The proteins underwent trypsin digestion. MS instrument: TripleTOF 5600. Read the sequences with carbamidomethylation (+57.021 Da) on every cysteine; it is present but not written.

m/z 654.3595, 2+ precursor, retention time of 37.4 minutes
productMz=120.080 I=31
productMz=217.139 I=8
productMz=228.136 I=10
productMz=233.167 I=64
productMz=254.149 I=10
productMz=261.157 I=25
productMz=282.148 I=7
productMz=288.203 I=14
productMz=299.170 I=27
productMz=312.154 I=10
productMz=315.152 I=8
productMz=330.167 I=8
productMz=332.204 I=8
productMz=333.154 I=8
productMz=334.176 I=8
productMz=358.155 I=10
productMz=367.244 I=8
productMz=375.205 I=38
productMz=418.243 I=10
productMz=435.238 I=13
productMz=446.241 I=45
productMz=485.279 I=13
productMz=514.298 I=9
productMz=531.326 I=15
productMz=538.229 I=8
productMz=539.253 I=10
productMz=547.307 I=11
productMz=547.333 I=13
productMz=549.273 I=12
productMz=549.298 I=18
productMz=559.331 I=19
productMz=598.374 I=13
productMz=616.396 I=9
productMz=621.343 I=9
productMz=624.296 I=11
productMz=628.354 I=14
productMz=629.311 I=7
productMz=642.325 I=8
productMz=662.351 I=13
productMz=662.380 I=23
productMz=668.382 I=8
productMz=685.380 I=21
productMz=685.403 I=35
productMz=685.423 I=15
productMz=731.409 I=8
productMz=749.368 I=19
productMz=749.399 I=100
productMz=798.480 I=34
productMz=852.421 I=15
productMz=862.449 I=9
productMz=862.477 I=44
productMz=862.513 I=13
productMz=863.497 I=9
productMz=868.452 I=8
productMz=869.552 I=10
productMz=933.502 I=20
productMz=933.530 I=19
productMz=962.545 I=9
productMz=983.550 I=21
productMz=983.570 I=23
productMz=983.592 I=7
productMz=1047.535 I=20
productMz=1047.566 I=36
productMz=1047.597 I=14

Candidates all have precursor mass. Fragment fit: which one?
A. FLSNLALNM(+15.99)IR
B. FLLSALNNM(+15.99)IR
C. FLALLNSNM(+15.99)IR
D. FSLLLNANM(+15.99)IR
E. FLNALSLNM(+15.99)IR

E = FLNALSLNM(+15.99)IR.

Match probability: 99%
Peak annotations:
749.399 y(6)
233.167 a(2)
446.241 b(4)
862.477 y(7)
375.205 b(3)
1047.566 y(9)
685.403 y(6)-64
798.480 y(7)-64
120.080 imm F
299.170 internal-LNA
261.157 b(2)
983.570 y(9)-64
559.331 b(5)
933.530 y(8)
288.203 y(2)
628.354 b(6)-18
435.238 y(3)
549.273 y(4)
418.243 a(4)
228.136 internal-LN